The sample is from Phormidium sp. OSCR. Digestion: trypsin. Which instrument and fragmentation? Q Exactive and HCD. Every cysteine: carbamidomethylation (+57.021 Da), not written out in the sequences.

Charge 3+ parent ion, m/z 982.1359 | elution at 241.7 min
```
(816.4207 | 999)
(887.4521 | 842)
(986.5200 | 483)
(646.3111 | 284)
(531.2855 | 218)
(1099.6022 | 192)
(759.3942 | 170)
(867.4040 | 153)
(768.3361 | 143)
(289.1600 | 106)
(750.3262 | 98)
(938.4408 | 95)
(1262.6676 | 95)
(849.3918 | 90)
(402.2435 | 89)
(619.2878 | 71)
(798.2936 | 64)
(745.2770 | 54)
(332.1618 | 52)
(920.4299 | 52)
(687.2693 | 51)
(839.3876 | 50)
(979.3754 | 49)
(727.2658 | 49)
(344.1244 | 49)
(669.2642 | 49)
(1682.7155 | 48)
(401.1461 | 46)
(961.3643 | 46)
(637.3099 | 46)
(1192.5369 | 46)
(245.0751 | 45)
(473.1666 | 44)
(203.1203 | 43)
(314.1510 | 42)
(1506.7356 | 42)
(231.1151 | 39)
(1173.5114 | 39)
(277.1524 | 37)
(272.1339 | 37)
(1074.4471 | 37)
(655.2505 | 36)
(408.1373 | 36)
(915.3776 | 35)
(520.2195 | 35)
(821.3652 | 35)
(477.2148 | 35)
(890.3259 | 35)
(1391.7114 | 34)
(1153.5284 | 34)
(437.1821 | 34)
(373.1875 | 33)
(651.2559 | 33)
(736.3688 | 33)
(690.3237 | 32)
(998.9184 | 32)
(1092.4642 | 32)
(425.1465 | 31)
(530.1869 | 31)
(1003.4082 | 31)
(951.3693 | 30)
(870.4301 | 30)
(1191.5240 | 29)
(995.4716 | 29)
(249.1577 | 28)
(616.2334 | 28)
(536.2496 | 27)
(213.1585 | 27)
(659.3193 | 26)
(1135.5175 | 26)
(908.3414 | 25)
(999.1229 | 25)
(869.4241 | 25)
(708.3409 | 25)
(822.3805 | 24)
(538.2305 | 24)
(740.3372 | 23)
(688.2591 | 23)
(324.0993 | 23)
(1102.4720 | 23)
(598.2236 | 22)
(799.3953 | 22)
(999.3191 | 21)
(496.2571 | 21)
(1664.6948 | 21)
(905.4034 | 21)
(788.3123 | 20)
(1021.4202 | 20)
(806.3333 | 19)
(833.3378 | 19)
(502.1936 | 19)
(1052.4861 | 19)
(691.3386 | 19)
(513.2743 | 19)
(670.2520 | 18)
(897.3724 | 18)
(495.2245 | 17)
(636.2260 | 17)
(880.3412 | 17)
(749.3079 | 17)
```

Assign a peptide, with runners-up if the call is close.
MVTYCLVAGGTGPMDEYLVAGIDEINR
Match confidence: 0.99

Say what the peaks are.
203.1203 = a2, 213.1585 = LV internal, 231.1151 = b2, 245.0751 = DE internal, 249.1577 = YL-CO internal, 272.1339 = y2-NH3, 277.1524 = YL internal, 289.1600 = y2, 314.1510 = b3-H2O, 324.0993 = YC internal, 332.1618 = b3, 344.1244 = PMD internal, 373.1875 = CLV internal, 401.1461 = GPMD internal, 402.2435 = y3, 408.1373 = DEY internal, 425.1465 = TYC internal, 437.1821 = YCL internal, 473.1666 = PMDE internal, 477.2148 = b4-H2O, 495.2245 = b4, 513.2743 = y4-H2O, 531.2855 = y4, 536.2496 = YCLV internal, 538.2305 = TYCL internal, 636.2260 = PMDEY internal, 646.3111 = y5, 655.2505 = b5, 740.3372 = a6, 749.3079 = PMDEYL internal, 750.3262 = b6-H2O, 759.3942 = y6, 768.3361 = b6, 799.3953 = y7-NH3, 816.4207 = y7, 849.3918 = b7-H2O, 867.4040 = b7, 870.4301 = y8-NH3, 887.4521 = y8, 920.4299 = b8-H2O, 938.4408 = b8, 986.5200 = y9, 995.4716 = b9, 1052.4861 = b10, 1099.6022 = y10, 1135.5175 = b11-H2O, 1153.5284 = b11, 1192.5369 = b12-H2O, 1262.6676 = y11, 1391.7114 = y12, 1506.7356 = y13, 1664.6948 = b16-H2O, 1682.7155 = b16

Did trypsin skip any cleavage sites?
None.

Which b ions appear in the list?
b2, b3, b4, b5, b6, b7, b8, b9, b10, b11 and b16.

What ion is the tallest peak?
For m/z 816.4207, the assignment is y7: the last 7 residues (GIDEINR), charge 1+.